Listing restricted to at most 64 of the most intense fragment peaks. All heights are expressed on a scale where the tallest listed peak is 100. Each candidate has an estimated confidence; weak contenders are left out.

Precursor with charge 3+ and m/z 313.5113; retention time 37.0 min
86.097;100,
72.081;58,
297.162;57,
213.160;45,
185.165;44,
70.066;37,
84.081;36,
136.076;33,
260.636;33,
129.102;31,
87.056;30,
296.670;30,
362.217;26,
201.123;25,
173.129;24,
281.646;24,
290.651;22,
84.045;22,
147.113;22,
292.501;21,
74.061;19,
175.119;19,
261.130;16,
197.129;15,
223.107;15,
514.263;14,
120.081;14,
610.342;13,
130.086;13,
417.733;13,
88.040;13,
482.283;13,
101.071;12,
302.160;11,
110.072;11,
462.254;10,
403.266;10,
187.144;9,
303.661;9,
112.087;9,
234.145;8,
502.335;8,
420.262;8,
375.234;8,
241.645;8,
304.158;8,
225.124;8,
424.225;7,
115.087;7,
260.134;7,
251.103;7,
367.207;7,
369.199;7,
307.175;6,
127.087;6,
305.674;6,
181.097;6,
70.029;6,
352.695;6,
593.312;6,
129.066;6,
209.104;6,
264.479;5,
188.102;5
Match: NTLQLH[Carbamidomethyl]R (0.90)
Modified residues: carbamidomethylation on H6
Backbone bonds with an ion: 5 of 6
Protein: Large ribosomal subunit protein eL15 (RPL15, P61313)
Species: Homo sapiens
Neutral mass: 937.512 Da
Order not fixed by the main ion series: N1-T2
Fragment assignments:
* 74.061 = imm T
* 84.045 = imm Q-NH3
* 86.097 = imm L/I
* 87.056 = a1+
* 101.071 = imm Q
* 110.072 = imm H
* 112.087 = imm R-NH3
* 175.119 = y1+
* 188.102 = a2+
* 241.645 = y3++
* 297.162 = y4-NH3++
* 305.674 = y4++
* 362.217 = y5++
* 369.199 = y2+
* 482.283 = y3+
* 593.312 = y4-NH3+
* 610.342 = y4+

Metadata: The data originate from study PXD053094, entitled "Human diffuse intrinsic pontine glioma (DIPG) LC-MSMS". Species of origin: Homo sapiens. Recorded for this sample: material: anti-Flag immunoprecipitate from whole-cell lysate; extract: Flag affinity pull-down, SDS-PAGE gel bands. Digestion: trypsin. Instrument = Q Exactive HF; fragmentation = HCD.